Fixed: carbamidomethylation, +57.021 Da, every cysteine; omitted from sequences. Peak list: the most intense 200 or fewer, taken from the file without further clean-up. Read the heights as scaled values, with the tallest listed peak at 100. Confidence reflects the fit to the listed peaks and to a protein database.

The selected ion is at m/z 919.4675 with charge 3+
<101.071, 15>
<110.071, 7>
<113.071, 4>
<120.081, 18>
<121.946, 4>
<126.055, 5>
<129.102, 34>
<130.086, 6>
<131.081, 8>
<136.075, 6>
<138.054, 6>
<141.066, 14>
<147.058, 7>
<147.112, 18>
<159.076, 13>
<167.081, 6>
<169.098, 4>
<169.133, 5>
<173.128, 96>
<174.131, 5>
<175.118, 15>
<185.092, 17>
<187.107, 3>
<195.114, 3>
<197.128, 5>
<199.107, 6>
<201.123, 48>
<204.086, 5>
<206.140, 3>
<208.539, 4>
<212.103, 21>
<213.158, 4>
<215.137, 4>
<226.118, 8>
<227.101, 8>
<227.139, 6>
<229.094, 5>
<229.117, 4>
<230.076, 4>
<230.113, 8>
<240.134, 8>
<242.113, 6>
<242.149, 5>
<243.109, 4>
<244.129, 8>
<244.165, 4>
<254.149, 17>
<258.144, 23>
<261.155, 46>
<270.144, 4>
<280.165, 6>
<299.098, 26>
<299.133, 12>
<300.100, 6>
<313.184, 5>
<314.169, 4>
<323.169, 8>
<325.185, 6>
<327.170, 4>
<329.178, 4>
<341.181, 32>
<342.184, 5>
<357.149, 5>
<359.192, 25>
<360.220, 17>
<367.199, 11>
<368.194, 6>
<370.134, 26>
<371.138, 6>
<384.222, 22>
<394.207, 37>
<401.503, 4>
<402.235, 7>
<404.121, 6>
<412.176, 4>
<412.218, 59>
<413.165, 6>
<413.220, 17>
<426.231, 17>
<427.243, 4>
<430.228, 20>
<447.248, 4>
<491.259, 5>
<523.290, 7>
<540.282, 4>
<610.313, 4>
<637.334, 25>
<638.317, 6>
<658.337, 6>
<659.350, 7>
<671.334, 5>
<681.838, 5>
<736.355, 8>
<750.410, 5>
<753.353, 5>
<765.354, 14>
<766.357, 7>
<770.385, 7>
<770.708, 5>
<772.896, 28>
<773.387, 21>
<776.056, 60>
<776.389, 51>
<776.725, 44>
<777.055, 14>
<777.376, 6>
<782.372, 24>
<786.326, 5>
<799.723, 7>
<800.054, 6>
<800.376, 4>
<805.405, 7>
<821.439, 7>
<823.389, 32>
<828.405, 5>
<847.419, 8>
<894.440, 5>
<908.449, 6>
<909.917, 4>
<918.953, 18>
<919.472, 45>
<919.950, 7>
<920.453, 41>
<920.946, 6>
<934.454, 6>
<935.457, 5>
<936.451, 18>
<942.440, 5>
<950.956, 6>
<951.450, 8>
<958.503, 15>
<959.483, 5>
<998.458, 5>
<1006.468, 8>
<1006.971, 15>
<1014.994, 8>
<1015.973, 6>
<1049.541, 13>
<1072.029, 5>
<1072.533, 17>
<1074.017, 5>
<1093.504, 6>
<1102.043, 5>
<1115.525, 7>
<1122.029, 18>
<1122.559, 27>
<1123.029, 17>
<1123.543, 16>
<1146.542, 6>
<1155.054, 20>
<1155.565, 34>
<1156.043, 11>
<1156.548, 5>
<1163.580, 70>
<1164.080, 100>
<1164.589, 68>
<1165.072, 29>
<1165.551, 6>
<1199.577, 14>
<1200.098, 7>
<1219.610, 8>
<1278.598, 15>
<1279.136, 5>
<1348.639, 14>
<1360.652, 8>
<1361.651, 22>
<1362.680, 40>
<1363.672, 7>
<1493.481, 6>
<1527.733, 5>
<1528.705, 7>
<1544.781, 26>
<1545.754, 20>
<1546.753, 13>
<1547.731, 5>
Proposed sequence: SLGTAPSLQNNQPVEFNHAINYVNK with an M+1 precursor
Estimated confidence: 90%
Also possible: nothing close
Share of listed intensity explained: 50%
Protein match: Paired amphipathic helix protein Sin3a (SIN3A, Q96ST3)
Residues: 289-313
Taxon: Homo sapiens
Precursor neutral mass: 2755.381 Da (M+1 peak)
Residues the ladder does not order: S1-L2, P6-L8, N10-Q12, P13-V14
Fragment assignments: 101.071 -> immonium Q; 110.071 -> immonium H; 120.081 -> immonium F; 129.102 -> y1-H2O; 130.086 -> y1-NH3; 131.081 -> y2^2; 136.075 -> immonium Y; 141.066 -> internal GT-H2O; 147.112 -> y1; 159.076 -> internal GT; 167.081 -> internal PS-H2O; 169.098 -> internal AP; 169.133 -> internal PV-CO; 173.128 -> a2; 174.131 -> a2 13C; 185.092 -> internal PS; 197.128 -> internal PV; 201.123 -> b2; 212.103 -> internal GTA-H2O; 226.118 -> internal QP; 229.094 -> internal NN; 229.117 -> internal VE; 230.113 -> internal GTA; 240.134 -> b3-H2O; 242.149 -> internal LQ; 243.109 -> internal QN; 244.129 -> y2-NH3; 258.144 -> b3; 261.155 -> y2; 270.144 -> internal TAP; 325.185 -> internal QPV; 329.178 -> internal SLQ; 341.181 -> b4-H2O; 342.184 -> b4-H2O 13C; 357.149 -> internal QNN; 359.192 -> b4; 360.220 -> y3; 367.199 -> y6-NH3^2; 402.235 -> a5; 412.218 -> b5-H2O; 413.220 -> b5-H2O 13C; 426.231 -> internal PSLQ; 430.228 -> b5; 523.290 -> y4; 610.313 -> y10^2; 637.334 -> y5; 750.410 -> y6; 772.896 -> y13^2; 821.439 -> y7; 828.405 -> y14-NH3^2; 942.440 -> y16-NH3^2; 950.956 -> y16^2; 951.450 -> y16^2 13C; 958.503 -> y8; 1006.468 -> y17-NH3^2; 1006.971 -> y17-NH3^2 13C; 1014.994 -> y17^2; 1072.533 -> y9; 1155.054 -> y20-NH3^2; 1155.565 -> y20-NH3^2 13C; 1163.580 -> y20^2; 1164.080 -> y20^2 13C; 1164.589 -> y20^2 13C2; 1219.610 -> y10; 1348.639 -> y11; 1527.733 -> y13-NH3; 1544.781 -> y13

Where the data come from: The analysed material came from Homo sapiens. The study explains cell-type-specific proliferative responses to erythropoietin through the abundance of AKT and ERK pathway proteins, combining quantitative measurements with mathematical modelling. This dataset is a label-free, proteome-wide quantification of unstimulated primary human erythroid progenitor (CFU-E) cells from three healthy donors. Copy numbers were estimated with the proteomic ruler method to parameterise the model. Recorded for this sample: strain: primary erythroid progenitor (CFU-E) cells; material: whole cell lysate; clinical group: healthy donor; treatment: unstimulated, growth factor deprived; method: label-free LC-MS/MS, Q Exactive. The method of fragmentation was HCD.